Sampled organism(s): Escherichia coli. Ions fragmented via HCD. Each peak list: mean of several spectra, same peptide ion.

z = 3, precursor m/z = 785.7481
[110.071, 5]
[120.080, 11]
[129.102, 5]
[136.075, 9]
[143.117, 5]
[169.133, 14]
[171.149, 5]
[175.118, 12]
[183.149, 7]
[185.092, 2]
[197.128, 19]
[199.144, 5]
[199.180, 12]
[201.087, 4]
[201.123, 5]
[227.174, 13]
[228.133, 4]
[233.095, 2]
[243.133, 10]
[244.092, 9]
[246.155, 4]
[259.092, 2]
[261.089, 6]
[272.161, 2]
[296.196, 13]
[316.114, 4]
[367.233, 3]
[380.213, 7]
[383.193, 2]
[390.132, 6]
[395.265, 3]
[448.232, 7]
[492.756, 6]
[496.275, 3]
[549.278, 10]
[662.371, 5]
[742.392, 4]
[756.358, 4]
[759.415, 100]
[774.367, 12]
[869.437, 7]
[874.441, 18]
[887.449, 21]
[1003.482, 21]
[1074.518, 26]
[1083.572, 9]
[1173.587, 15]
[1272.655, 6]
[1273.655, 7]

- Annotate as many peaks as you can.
  169.133: internal-PV-CO; 171.149: internal-VV-CO; 175.118: y1; 197.128: internal-PV; 199.144: internal-VV; 199.180: a2; 201.087: internal-AE; 227.174: b2; 233.095: internal-ME-CO; 246.155: y2; 259.092: internal-EE; 261.089: internal-ME; 272.161: internal-TGI; 296.196: internal-PVV; 316.114: internal-AED; 367.233: internal-GIPV; 380.213: y7^2; 390.132: internal-MEE; 395.265: internal-PVVV; 448.232: y4; 549.278: y5; 742.392: y7-NH3; 756.358: b7-H2O; 759.415: y7; 774.367: b7; 869.437: b8-H2O; 874.441: y8; 887.449: b8; 1003.482: y9; 1074.518: y10; 1083.572: b10; 1173.587: y11; 1272.655: y12; 1273.655: y12 isotope

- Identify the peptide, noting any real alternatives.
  {"LLMEETGIPVVVAEDPLTCVAR": "99%"}

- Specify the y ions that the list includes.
  y1, y2, y4, y5, y7, y8, y9, y10, y11 and y12.

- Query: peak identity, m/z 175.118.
  It is y1 at m/z 175.118: the last residue (R), charge 1+.

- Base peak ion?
  The peak at m/z 759.415 belongs to y7, i.e. the last 7 residues (PLTCVAR), charge 1+.